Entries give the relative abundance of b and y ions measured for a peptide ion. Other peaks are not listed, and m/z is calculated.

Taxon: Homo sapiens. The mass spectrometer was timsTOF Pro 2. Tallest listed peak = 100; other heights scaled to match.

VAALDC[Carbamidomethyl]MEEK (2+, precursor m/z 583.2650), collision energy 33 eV
276.155 61 y(2)
405.198 61 y(3)
536.238 33 y(4)
630.292 30 b(6)
696.269 53 y(5)
811.296 100 y(6)
924.380 48 y(7)
995.417 66 y(8)
1066.454 58 y(9)

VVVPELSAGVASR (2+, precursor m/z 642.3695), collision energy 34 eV
298.213 53 b(3)
432.257 51 y(4)
489.278 39 y(5)
560.315 8 y(6)
647.347 52 y(7)
760.431 31 y(8)
889.474 47 y(9)
986.527 100 y(10)
1085.595 25 y(11)

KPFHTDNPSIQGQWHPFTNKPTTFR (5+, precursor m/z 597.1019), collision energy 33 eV
373.223 35 b(3)
423.235 31 y(3)
469.230 51 b(8)²⁺
510.282 23 b(4)
524.283 28 y(4)
604.825 42 y(10)²⁺
621.336 100 y(5)
749.430 20 y(6)
766.394 49 y(12)²⁺
840.400 30 b(7)
858.934 29 y(14)²⁺
922.963 54 y(15)²⁺
964.521 17 y(8)
1111.589 37 y(9)
1208.642 29 y(10)

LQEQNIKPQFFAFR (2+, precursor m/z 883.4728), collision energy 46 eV
371.193 88 b(3)
540.293 41 y(4)
613.294 52 b(5)
726.378 100 b(6)
912.473 44 y(7)
1040.568 64 y(8)
1153.652 42 y(9)
1267.695 34 y(10)

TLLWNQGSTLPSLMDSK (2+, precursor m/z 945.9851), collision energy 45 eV
328.223 100 b(3)
480.212 75 y(4)
514.302 64 b(4)
593.296 65 y(5)
628.345 82 b(5)
680.328 48 y(6)
777.381 83 y(7)
813.425 45 b(7)
890.465 39 y(8)
900.457 45 b(8)
991.513 57 y(9)
1078.545 69 y(10)
1135.566 59 y(11)
1377.668 13 y(13)
1542.798 34 b(14)